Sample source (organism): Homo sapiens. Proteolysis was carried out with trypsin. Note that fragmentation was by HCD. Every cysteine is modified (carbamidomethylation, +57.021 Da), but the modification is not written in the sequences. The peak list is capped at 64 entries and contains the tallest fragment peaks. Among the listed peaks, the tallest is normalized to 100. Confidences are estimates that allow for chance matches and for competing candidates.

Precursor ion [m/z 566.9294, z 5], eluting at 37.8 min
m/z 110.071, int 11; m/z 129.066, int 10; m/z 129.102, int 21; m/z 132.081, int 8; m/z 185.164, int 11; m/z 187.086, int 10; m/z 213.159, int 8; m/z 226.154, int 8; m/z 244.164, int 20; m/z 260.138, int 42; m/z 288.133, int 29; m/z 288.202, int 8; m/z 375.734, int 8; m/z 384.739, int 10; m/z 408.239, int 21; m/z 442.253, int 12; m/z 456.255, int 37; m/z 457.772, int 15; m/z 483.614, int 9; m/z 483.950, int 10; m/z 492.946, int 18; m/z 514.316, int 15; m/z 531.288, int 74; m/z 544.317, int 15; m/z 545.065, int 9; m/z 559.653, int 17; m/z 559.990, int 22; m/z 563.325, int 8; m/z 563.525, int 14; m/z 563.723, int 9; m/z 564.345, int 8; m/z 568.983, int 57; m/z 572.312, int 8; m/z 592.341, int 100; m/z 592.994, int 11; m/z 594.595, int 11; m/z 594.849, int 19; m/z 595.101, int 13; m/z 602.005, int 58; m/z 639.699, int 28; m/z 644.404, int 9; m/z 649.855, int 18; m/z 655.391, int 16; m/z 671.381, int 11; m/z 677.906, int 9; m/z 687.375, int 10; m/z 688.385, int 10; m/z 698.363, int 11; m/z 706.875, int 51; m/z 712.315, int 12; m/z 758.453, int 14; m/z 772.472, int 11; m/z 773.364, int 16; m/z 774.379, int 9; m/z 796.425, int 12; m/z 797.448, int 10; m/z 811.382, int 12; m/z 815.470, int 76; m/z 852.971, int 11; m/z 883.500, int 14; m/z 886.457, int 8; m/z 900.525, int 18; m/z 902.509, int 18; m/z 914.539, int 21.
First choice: ALRDAKLDKSQIHDIVLVGGSTRIPK
Estimated probability: 90%
Mods: none; Chemical formula: C124H216N38O37; Share of listed intensity explained: 54%; Bonds covered: 12 of 25; Taxon: Homo sapiens; Order taken from the database: A1-D4, A5-K6, K9-H13, G20-I24, P25-K26
Marked peaks: 244.16 (y2), 758.45 (y7), 815.47 (y8), 408.24 (y8(2+)), 914.54 (y9), 457.77 (y9(2+)), 514.32 (y10(2+)), 677.91 (y13(2+)), 688.39 (y19(3+)), 456.26 (b4), 655.39 (b6), 384.74 (b7(2+)), 883.50 (b8), 442.25 (b8(2+)), 492.95 (b13(3+)), 796.43 (b14(2+)), 531.29 (b14(3+)), 852.97 (b15(2+)), 568.98 (b15(3+)), 902.51 (b16(2+)), 602.01 (b16(3+)), 639.70 (b17(3+)), 129.10 (y1-18), 226.15 (y2-18), 375.73 (b7-18(2+)), 563.33 (precursor-18(5+)), 563.53 (precursor-17(5+)), 185.16 (internal-IV-28), 213.16 (internal-IV), 110.07 (imm(H)), 563.72 (precursor-17(5+) iso1)